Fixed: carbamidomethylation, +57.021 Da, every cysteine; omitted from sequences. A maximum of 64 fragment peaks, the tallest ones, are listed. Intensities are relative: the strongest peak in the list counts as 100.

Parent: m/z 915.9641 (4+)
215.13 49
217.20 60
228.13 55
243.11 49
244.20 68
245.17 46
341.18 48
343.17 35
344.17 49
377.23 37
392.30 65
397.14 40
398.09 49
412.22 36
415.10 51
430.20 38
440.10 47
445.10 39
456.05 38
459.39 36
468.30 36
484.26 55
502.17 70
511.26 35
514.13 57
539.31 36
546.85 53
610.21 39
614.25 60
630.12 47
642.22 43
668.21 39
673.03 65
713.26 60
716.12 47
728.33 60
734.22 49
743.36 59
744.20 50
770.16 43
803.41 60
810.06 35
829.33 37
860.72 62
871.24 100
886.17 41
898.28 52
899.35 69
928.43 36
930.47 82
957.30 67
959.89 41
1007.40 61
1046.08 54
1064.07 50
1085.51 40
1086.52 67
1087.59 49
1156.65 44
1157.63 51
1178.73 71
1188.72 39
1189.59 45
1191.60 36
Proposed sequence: SM(ox)GITDLPGGFVLTGGQAAMPGVMSLAQDVLQNNVR
Conf.: probable, 85%
Next best: none of these (outside chance, 15%)
Calculated mass: 3659.8110 Da
Intensity explained: 15%
Protein's organism: Bacillus subtilis
Observed mass: 3659.827 Da
Identified fragments: 502.17 y4; 957.30 y8; 1007.40 y19^2; 743.36 y6; 734.22 b7; 630.12 y5; 1156.65 y10; 1085.51 y9; 1191.60 b12

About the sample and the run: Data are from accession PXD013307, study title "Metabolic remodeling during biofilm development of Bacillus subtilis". Taxon: Bacillus subtilis subsp. subtilis NCIB 3610 = ATCC 6051 = DSM 10. Conditions of this sample: strain: NCIB 3610; material: pellicle biofilm cells; time: 28 h. The sample was digested using trypsin. Fragmented by HCD. Fragment tolerance: 0.5 m/z.